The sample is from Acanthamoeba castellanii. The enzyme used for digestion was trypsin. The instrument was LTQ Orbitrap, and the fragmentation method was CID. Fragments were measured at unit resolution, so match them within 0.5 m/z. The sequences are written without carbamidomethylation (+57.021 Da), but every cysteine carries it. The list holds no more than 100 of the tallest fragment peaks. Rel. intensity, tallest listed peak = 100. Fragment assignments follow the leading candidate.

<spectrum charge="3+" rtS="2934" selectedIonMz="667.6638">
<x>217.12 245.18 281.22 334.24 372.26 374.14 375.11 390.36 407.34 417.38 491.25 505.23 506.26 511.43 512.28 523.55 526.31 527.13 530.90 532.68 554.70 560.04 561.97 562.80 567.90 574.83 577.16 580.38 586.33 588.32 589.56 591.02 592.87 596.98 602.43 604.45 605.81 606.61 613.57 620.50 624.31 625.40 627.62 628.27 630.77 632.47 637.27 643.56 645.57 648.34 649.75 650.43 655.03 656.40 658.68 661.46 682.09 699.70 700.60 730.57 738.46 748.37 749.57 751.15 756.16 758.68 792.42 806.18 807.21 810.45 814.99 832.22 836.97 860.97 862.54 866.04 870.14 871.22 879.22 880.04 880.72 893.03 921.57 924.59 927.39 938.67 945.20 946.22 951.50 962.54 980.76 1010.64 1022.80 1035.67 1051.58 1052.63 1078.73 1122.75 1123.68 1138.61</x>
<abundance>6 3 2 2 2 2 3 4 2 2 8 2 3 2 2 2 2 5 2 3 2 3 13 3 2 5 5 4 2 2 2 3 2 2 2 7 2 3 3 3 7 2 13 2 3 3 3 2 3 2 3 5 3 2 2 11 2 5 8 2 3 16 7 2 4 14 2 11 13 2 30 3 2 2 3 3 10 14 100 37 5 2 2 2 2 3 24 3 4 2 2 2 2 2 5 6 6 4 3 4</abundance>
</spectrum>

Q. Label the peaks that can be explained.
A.
245.18  b2+
372.26  y4-H2O+
390.36  y4+
491.25  y5+
561.97  b11++
602.43  b5+
604.45  y6+
627.62  b12++
661.46  y7+
748.37  y8+
870.14  y18-H2O++
879.22  y18++
962.54  b9-H2O+
1051.58  b10+
1122.75  b11+
1123.68  b11+ isotope

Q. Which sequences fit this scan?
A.
* IMEIDAHIGAAMSGLTGDAK (99%)

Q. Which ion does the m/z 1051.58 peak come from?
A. The ion at m/z 1051.58 is b10+, corresponding to the first 10 residues (IMEIDAHIGA), charge 1+.

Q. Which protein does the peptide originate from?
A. Proteasome subunit alpha type (ACA1_389440, L8GES1), residues 67 to 86.

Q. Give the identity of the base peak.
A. Peak at m/z 879.22, assigned y18++: the last 18 residues (EIDAHIGAAMSGLTGDAK), charge 2+.

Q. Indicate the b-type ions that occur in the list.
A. b2, b5, b10, b11 and b12.